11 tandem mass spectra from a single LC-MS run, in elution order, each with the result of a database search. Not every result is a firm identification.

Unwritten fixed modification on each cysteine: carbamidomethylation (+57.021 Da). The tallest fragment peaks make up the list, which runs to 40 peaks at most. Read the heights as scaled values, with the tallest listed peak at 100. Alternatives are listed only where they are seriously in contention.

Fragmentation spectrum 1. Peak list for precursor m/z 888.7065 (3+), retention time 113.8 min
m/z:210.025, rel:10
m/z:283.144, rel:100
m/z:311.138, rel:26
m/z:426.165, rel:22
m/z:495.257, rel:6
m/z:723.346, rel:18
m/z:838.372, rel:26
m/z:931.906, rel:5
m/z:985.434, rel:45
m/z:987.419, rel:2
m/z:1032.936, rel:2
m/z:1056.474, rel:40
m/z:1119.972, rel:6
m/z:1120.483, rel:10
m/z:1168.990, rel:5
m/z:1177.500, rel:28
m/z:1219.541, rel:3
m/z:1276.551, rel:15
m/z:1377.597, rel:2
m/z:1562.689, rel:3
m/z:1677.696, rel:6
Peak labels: a2+ = 283.14 | y9+ = 985.43 | y10+ = 1056.47 | y23++ = 1177.50 | y8+ = 838.37 | b2+ = 311.14 | b3+ = 426.17 | y7+ = 723.35 | y12+ = 1276.55 | y22++ isotope = 1120.48 | y5+ = 495.26 | y16+ = 1677.70 | y22++ = 1119.97 | y18++ = 931.91 | y23-NH3++ = 1168.99 | y15+ = 1562.69 | y11+ = 1219.54 | b9+ = 987.42 | y13+ = 1377.60 | y20++ = 1032.94
ID: YFDSSSDGKN(+0.98)GQTGYAFDNNGGYAK (probable, 95%)
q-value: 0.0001; Neutral mass: 2663.098 Da

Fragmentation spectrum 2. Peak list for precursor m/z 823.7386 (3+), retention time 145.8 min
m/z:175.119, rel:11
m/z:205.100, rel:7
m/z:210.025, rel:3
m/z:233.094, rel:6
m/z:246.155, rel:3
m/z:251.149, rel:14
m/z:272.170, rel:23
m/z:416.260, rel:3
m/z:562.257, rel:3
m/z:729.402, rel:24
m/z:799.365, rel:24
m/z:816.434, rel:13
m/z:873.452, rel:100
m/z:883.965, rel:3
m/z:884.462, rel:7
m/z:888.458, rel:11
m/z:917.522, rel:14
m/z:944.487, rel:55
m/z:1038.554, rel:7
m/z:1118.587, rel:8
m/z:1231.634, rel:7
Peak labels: y9+ = 873.45 | y10+ = 944.49 | y7+ = 729.40 | y8+ = 816.43 | y1+ = 175.12 | y13+ = 1231.63 | y4+ = 416.26 | y2+ = 246.16
ID: TM(+15.99)TEVTTAADQASSLAGSGQQGLAR as its M+2 isotope (probable, 90%)
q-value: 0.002; Neutral mass: 2468.194 Da (M+2 peak)

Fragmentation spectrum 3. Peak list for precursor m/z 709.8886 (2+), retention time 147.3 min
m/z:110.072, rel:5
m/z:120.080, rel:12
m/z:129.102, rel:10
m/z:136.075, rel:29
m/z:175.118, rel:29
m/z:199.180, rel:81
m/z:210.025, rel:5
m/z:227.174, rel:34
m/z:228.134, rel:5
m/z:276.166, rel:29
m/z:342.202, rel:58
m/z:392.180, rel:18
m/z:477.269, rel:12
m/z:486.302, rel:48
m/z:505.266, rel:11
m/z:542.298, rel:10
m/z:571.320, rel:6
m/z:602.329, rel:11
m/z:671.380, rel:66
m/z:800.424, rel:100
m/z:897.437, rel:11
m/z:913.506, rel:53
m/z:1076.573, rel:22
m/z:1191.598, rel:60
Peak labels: y7+ = 800.42 | a2+ = 199.18 | y6+ = 671.38 | y10+ = 1191.60 | b3+ = 342.20 | y8+ = 913.51 | y4+ = 486.30 | b2+ = 227.17 | y2+ = 276.17 | y1+ = 175.12 | immonium Y = 136.08 | y9+ = 1076.57 | internal LDY = 392.18 | a4+ = 477.27 | b4+ = 505.27
ID: LLDYIEGQPLTR as its M+1 isotope (confident, 99%)
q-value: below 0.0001; Neutral mass: 1417.763 Da (M+1 peak)

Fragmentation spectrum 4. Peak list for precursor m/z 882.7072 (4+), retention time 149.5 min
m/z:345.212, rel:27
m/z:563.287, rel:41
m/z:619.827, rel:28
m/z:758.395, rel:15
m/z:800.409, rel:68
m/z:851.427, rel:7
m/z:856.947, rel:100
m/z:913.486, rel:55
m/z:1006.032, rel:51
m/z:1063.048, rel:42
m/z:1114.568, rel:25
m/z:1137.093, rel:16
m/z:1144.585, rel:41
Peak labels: y16++ = 856.95 | y15++ = 800.41 | y17++ = 913.49 | y19++ = 1006.03 | y20++ = 1063.05 | y21++ = 1144.59 | b10++ = 563.29 | b11++ = 619.83 | y3+ = 345.21 | b8-NH3+ = 851.43
ID: GKLFVEHGQEIYNGQIIGLNSRDNDLGVNPTK as its M+2 isotope (possible, 50%) or GKLFIEHGQDIYNGQIIGLNSRDNDLGVNPTK as its M+2 isotope (possible, 40%)
More than one sequence is compatible with the scan.
Neutral mass: 3526.800 Da (M+2 peak)

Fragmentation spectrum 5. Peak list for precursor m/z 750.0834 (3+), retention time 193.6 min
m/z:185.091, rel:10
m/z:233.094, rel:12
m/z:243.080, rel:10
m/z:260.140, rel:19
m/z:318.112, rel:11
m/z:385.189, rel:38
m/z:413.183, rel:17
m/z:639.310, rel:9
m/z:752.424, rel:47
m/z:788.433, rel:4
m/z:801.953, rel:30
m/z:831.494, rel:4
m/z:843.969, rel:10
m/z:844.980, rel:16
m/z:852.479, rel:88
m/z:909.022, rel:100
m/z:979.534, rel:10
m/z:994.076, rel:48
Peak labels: y16++ = 909.02 | y15++ = 852.48 | y18++ = 994.08 | y13++ = 752.42 | y14++ = 801.95 | b4-H2O+ = 413.18 | a2+ = 233.09 | b3+ = 318.11 | b2-H2O+ = 243.08 | y15-NH3++ = 843.97
ID: EMGILTVAVVTRPFPFEGRK as its M+1 isotope (probable, 90%)
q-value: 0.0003; Neutral mass: 2247.228 Da (M+1 peak)

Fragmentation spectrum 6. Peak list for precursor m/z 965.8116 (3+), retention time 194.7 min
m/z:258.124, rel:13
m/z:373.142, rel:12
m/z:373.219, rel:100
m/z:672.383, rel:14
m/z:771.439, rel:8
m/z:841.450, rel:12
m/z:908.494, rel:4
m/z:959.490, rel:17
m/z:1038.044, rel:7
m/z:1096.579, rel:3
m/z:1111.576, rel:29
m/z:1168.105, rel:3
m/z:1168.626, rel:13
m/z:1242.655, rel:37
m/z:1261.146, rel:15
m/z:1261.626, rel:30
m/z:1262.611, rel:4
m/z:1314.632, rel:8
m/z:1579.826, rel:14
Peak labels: y3+ = 373.22 | y21++ = 1111.58 | y23++ = 1261.15 | y15+ = 1579.83 | internal AW = 258.12 | b4+ = 373.14 | y7+ = 771.44 | y20++ = 1038.04 | y8+ = 908.49 | y22++ = 1168.11 | y10+ = 1096.58
ID: DGEAWLM(+15.99)GSHITPLTTASTHVIADPTR as its M+2 isotope (probable, 85%)
Neutral mass: 2894.413 Da (M+2 peak)

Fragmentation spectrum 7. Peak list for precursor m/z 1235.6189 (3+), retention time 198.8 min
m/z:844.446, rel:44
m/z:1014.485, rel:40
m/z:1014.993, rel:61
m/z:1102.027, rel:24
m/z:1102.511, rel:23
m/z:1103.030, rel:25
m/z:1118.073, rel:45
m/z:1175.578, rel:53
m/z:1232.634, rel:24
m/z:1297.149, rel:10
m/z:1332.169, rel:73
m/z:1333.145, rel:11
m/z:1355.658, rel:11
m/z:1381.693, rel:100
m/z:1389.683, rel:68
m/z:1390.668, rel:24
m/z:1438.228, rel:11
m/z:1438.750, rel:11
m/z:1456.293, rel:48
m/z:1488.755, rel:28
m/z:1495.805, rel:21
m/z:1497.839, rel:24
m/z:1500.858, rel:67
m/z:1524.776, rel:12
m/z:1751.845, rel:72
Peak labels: y27++ = 1381.69 | y26++ = 1332.17 | y17+ = 1751.85 | y23++ = 1175.58 | y22++ = 1118.07 | y8+ = 844.45 | y29++ = 1488.76 | b25++ = 1232.63 | y13+ = 1355.66 | y28++ = 1438.23
ID: TLAENEATIVAELN(+0.98)AVQGKPADIGGYYAPDAELTAK (likely, 80%) or TLAENEATIVAELNAVQ(+0.98)GKPADIGGYYAPDAELTAK (unlikely, 10%)
Too few site-determining ions to place the modification firmly.
Neutral mass: 3703.835 Da

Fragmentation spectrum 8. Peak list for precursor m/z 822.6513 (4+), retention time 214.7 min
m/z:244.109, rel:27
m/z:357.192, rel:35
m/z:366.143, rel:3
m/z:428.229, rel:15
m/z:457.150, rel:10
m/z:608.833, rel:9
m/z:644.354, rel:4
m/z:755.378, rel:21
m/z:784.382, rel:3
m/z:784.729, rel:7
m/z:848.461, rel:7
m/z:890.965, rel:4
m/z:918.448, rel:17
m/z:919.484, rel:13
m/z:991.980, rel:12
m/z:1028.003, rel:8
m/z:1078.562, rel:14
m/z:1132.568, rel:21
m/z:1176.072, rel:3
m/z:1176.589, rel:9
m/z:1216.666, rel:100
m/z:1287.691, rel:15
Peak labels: y21++ = 1132.57 | y21+++ = 755.38 | y17++ = 918.45 | y18++ = 991.98 | b4-H2O+ = 457.15 | y22+++ = 784.38 | y22++ = 1176.07
ID: EQCGLLAYSPLAFGMLSGKYENGARPDNAR as its M+2 isotope (possible, 60%)
Neutral mass: 3286.576 Da (M+2 peak)

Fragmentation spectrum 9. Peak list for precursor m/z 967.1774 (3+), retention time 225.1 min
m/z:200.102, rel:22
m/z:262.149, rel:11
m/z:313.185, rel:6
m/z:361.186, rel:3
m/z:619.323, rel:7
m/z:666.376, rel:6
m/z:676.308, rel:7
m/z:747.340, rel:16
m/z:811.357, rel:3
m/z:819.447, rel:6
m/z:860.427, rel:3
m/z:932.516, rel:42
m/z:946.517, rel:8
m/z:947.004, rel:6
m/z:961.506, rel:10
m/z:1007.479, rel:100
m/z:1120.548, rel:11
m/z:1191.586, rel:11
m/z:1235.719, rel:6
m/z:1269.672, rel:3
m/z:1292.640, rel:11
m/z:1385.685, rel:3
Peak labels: y9+ = 1007.48 | b8+ = 932.52 | y10+ = 1120.55 | y11+ = 1191.59 | y2+ = 262.15 | y12+ = 1292.64 | b17++ = 946.52 | b5+ = 619.32 | b7+ = 819.45 | b12++ = 666.38 | y7+ = 811.36
ID: FRISDTVLKVGDQFTALPVFATDDSR as its M+1 isotope (probable, 90%)
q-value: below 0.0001; Neutral mass: 2898.510 Da (M+1 peak)

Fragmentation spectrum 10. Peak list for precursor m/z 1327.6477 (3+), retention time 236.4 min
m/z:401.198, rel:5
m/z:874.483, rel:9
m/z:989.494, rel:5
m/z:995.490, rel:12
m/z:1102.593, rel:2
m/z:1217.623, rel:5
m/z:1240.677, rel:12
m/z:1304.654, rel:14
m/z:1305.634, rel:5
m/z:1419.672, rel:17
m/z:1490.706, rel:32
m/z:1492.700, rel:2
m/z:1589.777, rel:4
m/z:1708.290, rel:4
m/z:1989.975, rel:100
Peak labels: y21+ = 1989.98 | b12+ = 1490.71 | y21++ = 995.49
ID: QAQQMQEKMQKMQEELANAEVTGQSGGGLVSVVMTGR as its M+2 isotope (possible, 55%) or LVENNLYADMVTEPQPCLASLDHLQQVVYVGSYSK (unlikely, 5%)
More than one sequence is compatible with the scan.
Neutral mass: 3979.921 Da (M+2 peak)

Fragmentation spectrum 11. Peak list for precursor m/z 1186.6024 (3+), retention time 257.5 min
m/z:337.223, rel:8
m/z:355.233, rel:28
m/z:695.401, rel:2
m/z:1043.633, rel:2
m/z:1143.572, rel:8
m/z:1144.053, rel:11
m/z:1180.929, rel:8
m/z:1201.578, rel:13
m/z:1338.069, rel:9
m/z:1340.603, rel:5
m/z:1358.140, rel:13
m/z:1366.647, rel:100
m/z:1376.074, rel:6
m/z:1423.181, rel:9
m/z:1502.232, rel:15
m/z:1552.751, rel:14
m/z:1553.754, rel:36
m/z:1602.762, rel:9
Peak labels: y23++ = 1366.65 | b3+ = 355.23 | y26++ = 1502.23 | y27++ = 1552.75 | y23-NH3++ = 1358.14 | y24++ = 1423.18 | y19++ = 1143.57 | precursor-NH3+++ = 1180.93 | b3-H2O+ = 337.22 | b7-H2O+ = 695.40
ID: QILVTSALPYAN(+0.98)GSIHLGHMLEYIQTDMWVR (unlikely, 30%) or QILVTSALPYANGSIHLGHMLEYIQ(+0.98)TDMWVR (unlikely, 5%)
Too few site-determining ions to place the modification firmly.
Neutral mass: 3556.785 Da

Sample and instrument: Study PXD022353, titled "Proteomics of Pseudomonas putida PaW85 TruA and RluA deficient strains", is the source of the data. The sample was prepared from Pseudomonas putida KT2440. Conditions of this sample: strain: PaW85 (KT2440 isogenic); material: whole cells; genotype: truA deletion; medium: M9 glucose + casamino acids; time: mid-log phase. The proteins underwent trypsin digestion. MS/MS acquired on LTQ Orbitrap XL.